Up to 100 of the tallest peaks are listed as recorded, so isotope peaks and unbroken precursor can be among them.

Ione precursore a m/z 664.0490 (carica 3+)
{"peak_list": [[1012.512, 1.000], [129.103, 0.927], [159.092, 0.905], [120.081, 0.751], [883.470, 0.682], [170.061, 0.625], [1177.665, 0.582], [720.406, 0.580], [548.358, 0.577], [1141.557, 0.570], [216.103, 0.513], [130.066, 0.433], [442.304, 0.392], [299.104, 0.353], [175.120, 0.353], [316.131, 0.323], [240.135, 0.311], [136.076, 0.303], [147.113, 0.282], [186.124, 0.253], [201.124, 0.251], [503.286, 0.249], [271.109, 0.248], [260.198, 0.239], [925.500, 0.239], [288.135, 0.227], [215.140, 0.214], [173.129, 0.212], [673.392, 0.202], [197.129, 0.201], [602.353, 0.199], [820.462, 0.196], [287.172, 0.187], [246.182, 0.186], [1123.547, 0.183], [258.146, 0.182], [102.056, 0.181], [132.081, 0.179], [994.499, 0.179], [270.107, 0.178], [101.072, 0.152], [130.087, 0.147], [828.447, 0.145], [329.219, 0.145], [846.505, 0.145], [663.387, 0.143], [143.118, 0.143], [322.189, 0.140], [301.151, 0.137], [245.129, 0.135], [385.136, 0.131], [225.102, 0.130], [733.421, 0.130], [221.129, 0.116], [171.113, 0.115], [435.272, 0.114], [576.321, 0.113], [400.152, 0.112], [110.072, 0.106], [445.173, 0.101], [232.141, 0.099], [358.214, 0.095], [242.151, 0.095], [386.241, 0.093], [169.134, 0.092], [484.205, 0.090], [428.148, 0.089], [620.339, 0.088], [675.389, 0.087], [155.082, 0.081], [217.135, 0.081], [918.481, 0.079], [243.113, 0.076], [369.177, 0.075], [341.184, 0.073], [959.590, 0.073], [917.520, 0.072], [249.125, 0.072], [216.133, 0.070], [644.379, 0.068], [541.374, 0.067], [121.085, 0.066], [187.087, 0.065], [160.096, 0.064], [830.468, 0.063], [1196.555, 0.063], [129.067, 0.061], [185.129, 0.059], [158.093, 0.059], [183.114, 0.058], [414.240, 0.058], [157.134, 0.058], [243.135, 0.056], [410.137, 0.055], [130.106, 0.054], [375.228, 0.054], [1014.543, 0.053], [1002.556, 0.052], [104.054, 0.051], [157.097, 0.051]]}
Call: ISGVGITGKPFIFAVGADLK
Match probability: 99%
Mods: none
Elemental formula: C94H152N22O25
Calculated mass: 1989.1299 Da
Mass error: -2.4 ppm
Share of listed intensity explained: 29%
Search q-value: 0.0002
Protein match: Fatty acid oxidation complex subunit alpha (fadJ2, A0ABY3YXY3)
Organism: Streptomyces rimosus
Precursor neutral mass: 1989.125 Da
Order not fixed by the main ion series: I1-S2, V4-G5, I6-K9, P10-I12, G16-A17
Peak labels: 120.08 (immonium F) | 121.09 (immonium F M+1) | 129.10 (y1-H2O) | 130.09 (y1-NH3) | 130.11 (y1-H2O M+1) | 147.11 (y1) | 173.13 (a2) | 183.11 (b2-H2O) | 201.12 (b2) | 240.14 (b3-H2O) | 258.15 (b3) | 260.20 (y2) | 287.17 (TGK internal) | 301.15 (SGVG internal) | 358.21 (PFI internal) | 375.23 (y3) | 386.24 (a5) | 414.24 (b5) | 503.29 (y5) | 576.32 (PFIFA internal) | 602.35 (y6) | 644.38 (y12-H2O++) | 673.39 (y7) | 675.39 (PFIFAV internal) | 820.46 (y8) | 1177.67 (y11)

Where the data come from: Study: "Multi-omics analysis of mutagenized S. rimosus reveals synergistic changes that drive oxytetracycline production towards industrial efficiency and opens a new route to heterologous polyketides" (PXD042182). The sample originates from Streptomyces rimosus subsp. rimosus. Conditions of this sample: material: cells. Proteolytic enzyme: trypsin. Analysis was carried out on Q Exactive HF. Processing: isotope clusters collapsed and converted to charge 1; other peaks left as measured.